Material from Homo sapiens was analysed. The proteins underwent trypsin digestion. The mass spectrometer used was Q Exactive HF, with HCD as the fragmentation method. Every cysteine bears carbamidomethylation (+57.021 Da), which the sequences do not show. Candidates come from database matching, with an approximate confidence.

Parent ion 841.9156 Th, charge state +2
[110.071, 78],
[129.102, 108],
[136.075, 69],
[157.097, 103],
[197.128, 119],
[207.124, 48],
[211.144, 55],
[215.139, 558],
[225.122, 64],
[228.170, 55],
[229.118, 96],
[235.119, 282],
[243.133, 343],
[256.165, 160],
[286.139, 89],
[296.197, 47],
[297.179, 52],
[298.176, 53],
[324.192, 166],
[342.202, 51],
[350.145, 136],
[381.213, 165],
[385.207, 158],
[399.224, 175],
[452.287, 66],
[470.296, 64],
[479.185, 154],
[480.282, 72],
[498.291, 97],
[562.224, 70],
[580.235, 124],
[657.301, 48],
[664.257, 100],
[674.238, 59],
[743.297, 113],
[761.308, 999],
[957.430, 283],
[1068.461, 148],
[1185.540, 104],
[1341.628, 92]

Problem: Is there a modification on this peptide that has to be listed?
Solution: Negative.

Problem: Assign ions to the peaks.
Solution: 761.308 is y6 | 215.139 is a2 | 243.133 is b2 | 957.430 is y8 | 235.119 is PH internal | 399.224 is b4 | 324.192 is b3-H2O | 381.213 is b4-H2O | 256.165 is VGV internal | 385.207 is GVVE internal | 479.185 is PHDE internal | 1068.461 is y9-H2O | 350.145 is PHD internal | 580.235 is PHDET internal | 197.128 is PV internal | 743.297 is y6-H2O | 129.102 is VG-CO internal | 1185.540 is y10 | 157.097 is VG internal | 664.257 is y5 | 498.291 is b5 | 229.118 is VE internal | 1341.628 is y12 | 110.071 is H immonium | 480.282 is b5-H2O | 136.075 is Y immonium | 470.296 is a5 | 225.122 is b2-H2O | 342.202 is b3 | 207.124 is PH-CO internal

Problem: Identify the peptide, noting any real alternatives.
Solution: EIVGVVEPVPHDETY [near certain]

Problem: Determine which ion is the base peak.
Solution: Assignment for m/z 761.308: y6, i.e. the last 6 residues (PHDETY), charge 1+.

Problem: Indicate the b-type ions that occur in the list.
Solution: b2, b3, b4 and b5.